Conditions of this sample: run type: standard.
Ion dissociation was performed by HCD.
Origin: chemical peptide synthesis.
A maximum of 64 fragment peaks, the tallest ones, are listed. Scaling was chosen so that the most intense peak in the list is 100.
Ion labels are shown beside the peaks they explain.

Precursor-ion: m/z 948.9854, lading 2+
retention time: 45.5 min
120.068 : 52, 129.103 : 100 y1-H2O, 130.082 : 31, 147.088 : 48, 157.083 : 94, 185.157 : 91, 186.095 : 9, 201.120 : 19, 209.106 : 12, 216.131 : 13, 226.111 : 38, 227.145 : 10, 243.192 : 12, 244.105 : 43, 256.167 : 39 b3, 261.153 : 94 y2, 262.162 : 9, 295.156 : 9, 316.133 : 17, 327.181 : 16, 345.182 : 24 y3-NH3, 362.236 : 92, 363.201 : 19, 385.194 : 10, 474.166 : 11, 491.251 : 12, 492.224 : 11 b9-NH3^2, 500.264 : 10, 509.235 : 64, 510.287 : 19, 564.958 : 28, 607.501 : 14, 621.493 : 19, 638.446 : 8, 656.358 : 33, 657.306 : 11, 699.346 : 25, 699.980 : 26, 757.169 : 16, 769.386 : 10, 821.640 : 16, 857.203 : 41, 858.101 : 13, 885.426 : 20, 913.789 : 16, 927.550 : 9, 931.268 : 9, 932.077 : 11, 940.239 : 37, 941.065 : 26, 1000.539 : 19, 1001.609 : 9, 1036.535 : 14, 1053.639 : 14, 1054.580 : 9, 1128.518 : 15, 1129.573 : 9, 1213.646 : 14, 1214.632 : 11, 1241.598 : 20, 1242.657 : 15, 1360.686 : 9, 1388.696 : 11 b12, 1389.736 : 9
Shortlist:
1) ALAEDTGWRQLFFTNK (60%)
Measured neutral mass: 1895.956 Da